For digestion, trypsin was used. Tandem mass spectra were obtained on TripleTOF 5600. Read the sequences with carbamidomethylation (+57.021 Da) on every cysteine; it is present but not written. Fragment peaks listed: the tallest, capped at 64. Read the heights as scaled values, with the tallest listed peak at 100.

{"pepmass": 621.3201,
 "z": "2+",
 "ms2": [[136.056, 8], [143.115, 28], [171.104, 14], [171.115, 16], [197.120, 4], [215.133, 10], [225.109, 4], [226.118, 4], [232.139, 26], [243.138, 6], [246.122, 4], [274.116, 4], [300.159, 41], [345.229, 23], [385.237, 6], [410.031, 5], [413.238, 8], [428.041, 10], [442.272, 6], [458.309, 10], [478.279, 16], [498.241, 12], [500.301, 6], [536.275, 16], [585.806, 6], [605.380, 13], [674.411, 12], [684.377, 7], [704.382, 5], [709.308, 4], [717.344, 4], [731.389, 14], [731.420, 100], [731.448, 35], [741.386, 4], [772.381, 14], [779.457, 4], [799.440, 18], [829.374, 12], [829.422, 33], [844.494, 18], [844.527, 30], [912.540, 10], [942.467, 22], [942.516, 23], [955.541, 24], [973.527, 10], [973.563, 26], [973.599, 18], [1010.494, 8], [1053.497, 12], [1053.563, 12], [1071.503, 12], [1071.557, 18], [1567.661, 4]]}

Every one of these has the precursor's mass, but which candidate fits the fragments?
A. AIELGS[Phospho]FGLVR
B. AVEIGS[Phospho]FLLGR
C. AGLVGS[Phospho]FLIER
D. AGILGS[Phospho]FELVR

Answer: B
How many b and y ions does each candidate match? 1 for A, 13 for B, 1 for C and 1 for D.

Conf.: almost certain, 99%
What each peak is: a2 (143.115); b2 (171.115); y2 (232.139); b3 (300.159); y3 (345.229); b4 (413.238); y4 (458.309); y9²⁺ (536.275); y10²⁺ (585.806); y5 (605.380); y6-H3PO4 (674.411); y7-H3PO4 (731.420); y6 (772.381); b8-H3PO4 (799.440); y8-H3PO4 (844.494); b9-H3PO4 (912.540); y8 (942.467); y9-H3PO4 (973.563); b9 (1010.494); y9-H2O (1053.497); y9 (1071.503)